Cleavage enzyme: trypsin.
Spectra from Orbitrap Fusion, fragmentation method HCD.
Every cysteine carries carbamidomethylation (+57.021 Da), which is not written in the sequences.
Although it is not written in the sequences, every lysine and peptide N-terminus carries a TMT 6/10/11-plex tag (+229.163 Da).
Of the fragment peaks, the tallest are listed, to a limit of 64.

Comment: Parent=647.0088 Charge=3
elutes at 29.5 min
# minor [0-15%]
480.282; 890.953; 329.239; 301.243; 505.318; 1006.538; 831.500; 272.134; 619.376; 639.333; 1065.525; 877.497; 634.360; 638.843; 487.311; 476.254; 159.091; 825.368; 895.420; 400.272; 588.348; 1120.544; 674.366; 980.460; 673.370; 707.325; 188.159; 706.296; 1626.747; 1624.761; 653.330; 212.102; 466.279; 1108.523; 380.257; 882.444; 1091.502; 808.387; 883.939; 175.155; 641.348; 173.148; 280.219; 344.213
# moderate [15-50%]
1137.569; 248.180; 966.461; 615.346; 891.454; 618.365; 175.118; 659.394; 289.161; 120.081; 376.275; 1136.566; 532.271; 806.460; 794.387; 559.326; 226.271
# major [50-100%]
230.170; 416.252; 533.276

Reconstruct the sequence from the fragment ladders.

A precursor at m/z 647.0088 with charge 3+ means a neutral mass of 1938.005 Da.

y fragments, read from the C-terminus, starting with one water and one proton (19.018):
y1 376.275: +357.257 = K(+229.16)
y2 505.318: +129.043 = E
y3 634.360: +129.042 = E
y4 794.387: +160.027 = C(+57.02)
y5 980.460: +186.073 = W
y6 1108.523: +128.063 = Q
From the final y ion to the whole peptide (MH+): 830.49 = unidentified residues

Together the steps give [830.49]QWCEEK, with each open stretch written as its mass.

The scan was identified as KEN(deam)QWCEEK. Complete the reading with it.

The gap of 830.49 is (tmt)-K(tmt)EN(deam), calculated 830.490.
Peptide mass: 1938.013 Da (calculated).

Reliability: high
What each peak is: 376.275 -> y(1) +K; 505.318 -> y(2) +E; 634.360 -> y(3) +E; 794.387 -> y(4) +C; 980.460 -> y(5) +W; 1108.523 -> y(6) +Q; 831.500 -> b(3) +KEN(deam); 416.252 -> b(3)(2+); 480.282 -> b(4)(2+) +Q; 653.330 -> b(6)(2+) +WC; 487.311 -> y(2)-H2O; 1091.502 -> y(6)-NH3; 159.091 -> imm. W; 230.170 -> whole tag